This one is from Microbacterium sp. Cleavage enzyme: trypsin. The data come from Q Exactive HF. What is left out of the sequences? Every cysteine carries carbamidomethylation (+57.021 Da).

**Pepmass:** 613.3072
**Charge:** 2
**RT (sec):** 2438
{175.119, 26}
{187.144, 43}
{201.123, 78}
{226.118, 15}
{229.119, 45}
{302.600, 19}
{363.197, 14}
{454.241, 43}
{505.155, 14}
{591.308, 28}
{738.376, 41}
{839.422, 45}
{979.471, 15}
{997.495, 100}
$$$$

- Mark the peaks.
  175.12 -> y1; 363.20 -> y3; 591.31 -> y5; 738.38 -> y6; 839.42 -> y7; 997.50 -> y9; 229.12 -> b2; 979.47 -> y9-H2O; 201.12 -> a2

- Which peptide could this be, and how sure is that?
  VEGTTFVETSR, probability 99%

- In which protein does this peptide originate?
  Glycosyltransferase family 2 protein (NMQ05_11460, A0ACD4B2E6, Microbacterium maritypicum), residues 133 to 143.

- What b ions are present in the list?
  b2.

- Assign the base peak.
  The identity of the m/z 997.495 peak is y9: the last 9 residues (GTTFVETSR), charge 1+.